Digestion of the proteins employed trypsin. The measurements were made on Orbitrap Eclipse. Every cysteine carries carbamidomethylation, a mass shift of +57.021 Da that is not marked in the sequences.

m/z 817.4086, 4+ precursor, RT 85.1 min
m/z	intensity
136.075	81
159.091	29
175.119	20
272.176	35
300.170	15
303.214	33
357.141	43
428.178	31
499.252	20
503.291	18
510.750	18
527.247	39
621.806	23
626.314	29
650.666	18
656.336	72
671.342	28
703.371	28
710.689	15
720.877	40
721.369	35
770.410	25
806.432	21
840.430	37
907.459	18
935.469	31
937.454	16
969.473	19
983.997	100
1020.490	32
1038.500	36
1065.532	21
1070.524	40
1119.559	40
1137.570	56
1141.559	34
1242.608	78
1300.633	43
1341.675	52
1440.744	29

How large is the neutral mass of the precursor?
3265.605 Da, the result of (m/z minus 1.00728) times 4.

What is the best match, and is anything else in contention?
  WLVNGHETTVYPGSDAVVVTATEHAEAEKR: 99%

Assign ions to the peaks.
y1+ 175.119, y2+ 303.214, y4+ 503.291, y6+ 703.371, y7+ 840.430, y8+ 969.473, y9+ 1070.524, y10+ 1141.559, y11+ 1242.608, y11++ 621.806, y12+ 1341.675, y12++ 671.342, y13+ 1440.744, y13++ 720.877, y14++ 770.410, y18++ 935.469, y19++ 983.997, y19+++ 656.336, y20++ 1065.532, y20+++ 710.689, b2+ 300.170, b8+ 937.454, b9+ 1038.500, b10+ 1137.570, b11+ 1300.633, y9-NH3++ 527.247, b9-H2O+ 1020.490, b9-H2O++ 510.750, b10-H2O+ 1119.559, a2+ 272.176, int PGSD 357.141, int PGSDA 428.178, immonium Y 136.075, immonium W 159.091

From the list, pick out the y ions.
y1, y2, y4, y6, y7, y8, y9, y10, y11, y12, y13, y14, y18, y19 and y20.

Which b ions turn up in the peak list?
b2, b8, b9, b10 and b11.